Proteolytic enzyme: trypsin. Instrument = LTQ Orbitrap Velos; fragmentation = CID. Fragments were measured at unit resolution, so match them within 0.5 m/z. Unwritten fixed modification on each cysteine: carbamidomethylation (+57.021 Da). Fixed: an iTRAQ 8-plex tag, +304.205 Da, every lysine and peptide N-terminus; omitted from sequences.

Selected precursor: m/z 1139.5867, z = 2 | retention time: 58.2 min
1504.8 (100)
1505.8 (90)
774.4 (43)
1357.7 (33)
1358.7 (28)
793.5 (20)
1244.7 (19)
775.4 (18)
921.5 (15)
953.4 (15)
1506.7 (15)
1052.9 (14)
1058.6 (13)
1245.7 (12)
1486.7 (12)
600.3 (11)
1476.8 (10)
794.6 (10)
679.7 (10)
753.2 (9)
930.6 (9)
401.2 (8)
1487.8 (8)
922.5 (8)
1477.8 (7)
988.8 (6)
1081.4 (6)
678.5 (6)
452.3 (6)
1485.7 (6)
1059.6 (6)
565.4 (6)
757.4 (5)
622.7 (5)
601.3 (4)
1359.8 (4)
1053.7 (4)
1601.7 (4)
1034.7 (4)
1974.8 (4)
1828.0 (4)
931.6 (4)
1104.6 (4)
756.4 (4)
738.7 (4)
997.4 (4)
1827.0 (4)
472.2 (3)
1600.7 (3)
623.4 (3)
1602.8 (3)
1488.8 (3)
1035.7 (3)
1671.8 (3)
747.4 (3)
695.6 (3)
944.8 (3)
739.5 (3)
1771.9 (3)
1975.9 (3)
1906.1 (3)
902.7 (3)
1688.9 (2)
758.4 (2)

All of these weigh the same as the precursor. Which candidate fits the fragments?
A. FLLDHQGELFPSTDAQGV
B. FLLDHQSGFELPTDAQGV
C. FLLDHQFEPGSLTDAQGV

A
Matches among the b and y ions: 24 for A, 16 for B and 17 for C.

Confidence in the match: 99%
Annotation:
ion	m/z
y8	774.4
y9	921.5
y10	1034.7
y14	1485.7
y15	1600.7
y17	1827.0
b1	452.3
b2	565.4
b3	678.5
b4	793.5
b5	930.6
b6	1058.6
b8	1244.7
b9	1357.7
b9²⁺	679.7
b10	1504.8
b10²⁺	753.2
b12	1688.9
b14²⁺	953.4
b16²⁺	1052.9
y5-NH3	472.2
y8-H2O	756.4
y8-NH3	757.4
b10-H2O	1486.7
b13-H2O	1771.9
a5	902.7
a10	1476.8
y8-NH3 13C	758.4
b4 13C	794.6
y9 13C	922.5
b5 13C	931.6
y10 13C	1035.7
b6 13C	1059.6
b8 13C	1245.7
b9 13C	1358.7
b10 13C	1505.8
y17 13C	1828.0